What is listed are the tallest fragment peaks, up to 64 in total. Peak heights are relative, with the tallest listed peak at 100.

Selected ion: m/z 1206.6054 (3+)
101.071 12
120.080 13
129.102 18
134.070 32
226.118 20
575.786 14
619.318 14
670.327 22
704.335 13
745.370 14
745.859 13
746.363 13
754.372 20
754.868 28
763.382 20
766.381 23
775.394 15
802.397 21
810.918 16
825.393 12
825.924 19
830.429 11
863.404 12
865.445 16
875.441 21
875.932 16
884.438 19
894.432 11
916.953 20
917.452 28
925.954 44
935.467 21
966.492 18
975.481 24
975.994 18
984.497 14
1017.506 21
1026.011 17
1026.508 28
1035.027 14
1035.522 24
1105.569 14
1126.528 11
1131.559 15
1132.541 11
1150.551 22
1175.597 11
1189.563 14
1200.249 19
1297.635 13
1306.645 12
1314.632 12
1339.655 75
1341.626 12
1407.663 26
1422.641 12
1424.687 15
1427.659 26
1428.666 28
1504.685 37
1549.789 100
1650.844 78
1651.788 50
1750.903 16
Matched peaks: a1 at 101.071, Imm-F at 120.080, b2 at 226.118, b11-NH3++ at 575.786, b6-NH3 at 619.318, y12++ at 670.327, b14-NH3++ at 704.335, b15-H2O++ at 754.372, b15-NH3++ at 754.868, b15++ at 763.382, y7 at 766.381, y14++ at 775.394, b16-H2O++ at 810.918, y15++ at 825.924, y8 at 865.445, y16++ at 875.441, b17-NH3++ at 875.932, b17++ at 884.438, y17-NH3++ at 917.452, b18-H2O++ at 925.954, b19-H2O++ at 975.481, b19-NH3++ at 975.994, b19++ at 984.497, b20-H2O++ at 1026.011, b20-NH3++ at 1026.508, b20++ at 1035.027, b20++ isotope at 1035.522, b22-NH3++ at 1131.559, b11-NH3 at 1150.551, y12 at 1339.655, b14-NH3 at 1407.663, b14 at 1424.687, y14 at 1549.789, y15 at 1650.844
Candidate sequences:
1) QPQGPKPGFMVEGATLETVTPIPYDVVNDLKGGY	90%
Theoretical neutral mass: 3616.8123 Da
Explained intensity: 62%
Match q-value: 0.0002
Precursor neutral mass: 3616.794 Da

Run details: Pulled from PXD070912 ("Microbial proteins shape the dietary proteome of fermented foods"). Recorded for this sample: material: tempeh; extract: SDS lysate, S-Trap tryptic peptides. The protein sample was treated with trypsin for digestion. Mass spectrometer Orbitrap Exploris 480, fragmentation HCD.